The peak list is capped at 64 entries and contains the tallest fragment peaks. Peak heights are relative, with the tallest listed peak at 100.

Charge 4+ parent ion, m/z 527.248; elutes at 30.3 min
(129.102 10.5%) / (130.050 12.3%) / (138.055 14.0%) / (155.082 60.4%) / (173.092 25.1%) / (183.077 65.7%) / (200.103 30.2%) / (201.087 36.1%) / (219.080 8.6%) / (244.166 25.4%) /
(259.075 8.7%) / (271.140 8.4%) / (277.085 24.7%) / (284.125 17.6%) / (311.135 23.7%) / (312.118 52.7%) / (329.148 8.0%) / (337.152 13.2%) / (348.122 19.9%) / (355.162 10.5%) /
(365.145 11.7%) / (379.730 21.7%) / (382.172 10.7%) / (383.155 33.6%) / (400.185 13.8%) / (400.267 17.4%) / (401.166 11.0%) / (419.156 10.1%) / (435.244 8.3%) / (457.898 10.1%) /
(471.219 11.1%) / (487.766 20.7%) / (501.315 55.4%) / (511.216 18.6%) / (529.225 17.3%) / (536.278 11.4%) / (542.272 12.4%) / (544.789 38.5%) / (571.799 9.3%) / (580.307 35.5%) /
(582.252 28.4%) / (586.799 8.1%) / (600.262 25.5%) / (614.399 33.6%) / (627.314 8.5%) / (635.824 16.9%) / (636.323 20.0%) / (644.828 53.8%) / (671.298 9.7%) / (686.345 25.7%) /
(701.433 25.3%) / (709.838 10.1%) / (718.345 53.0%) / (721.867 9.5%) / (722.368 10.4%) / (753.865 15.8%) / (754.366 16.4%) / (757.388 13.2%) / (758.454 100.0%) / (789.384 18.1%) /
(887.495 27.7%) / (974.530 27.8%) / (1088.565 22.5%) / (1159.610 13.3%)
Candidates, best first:
1. EAEAQAAM(ox)EANSEGSLTRPK (near certain)
Modifications: oxidation on M8; Calculated mass: 2104.9695 Da; Bonds covered: 16 of 19; Order not shown by the fragments: E1-A2, E3-A4, P19-K20
Assignments: 129.102 is y1-H2O+ | 173.092 is a2+ | 183.077 is b2-H2O+ | 200.103 is int. AQ | 201.087 is b2+ | 219.080 is int. AM(ox) | 244.166 is y2+ | 259.075 is int. M(ox)E-H2O | 271.140 is int. AQA | 277.085 is int. M(ox)E | 311.135 is int. EAQ-H2O | 312.118 is b3-H2O+ | 329.148 is int. EAQ | 348.122 is int. AM(ox)E | 379.730 is y7++ | 383.155 is b4-H2O+ | 400.185 is int. AEAQ | 400.267 is y3+ | 401.166 is b4+ | 419.156 is int. AAM(ox)E | 435.244 is y8-H2O++ | 487.766 is y9++ | 501.315 is y4+ | 511.216 is b5-H2O+ | 529.225 is b5+ | 536.278 is y10-NH3++ | 544.789 is y10++ | 571.799 is y11-NH3++ | 580.307 is y11++ | 582.252 is b6-H2O+ | 600.262 is b6+ | 614.399 is y5+ | 635.824 is y12-H2O++ | 636.323 is y12-H2O++ 13C | 644.828 is y12++ | 671.298 is b7+ | 686.345 is y13-CH4SO++ | 701.433 is y6+ | 709.838 is y13-NH3++ | 718.345 is y13++ | 721.867 is y14-CH4SO++ | 722.368 is y14-CH4SO++ 13C | 753.865 is y14++ | 754.366 is y14++ 13C | 757.388 is y15-CH4SO++ | 758.454 is y7+ | 789.384 is y15++ | 887.495 is y8+ | 974.530 is y9+ | 1088.565 is y10+ | 1159.610 is y11+

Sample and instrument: Species sampled: Homo sapiens. Protein digestion was performed with trypsin. For these spectra the fragmentation method was HCD.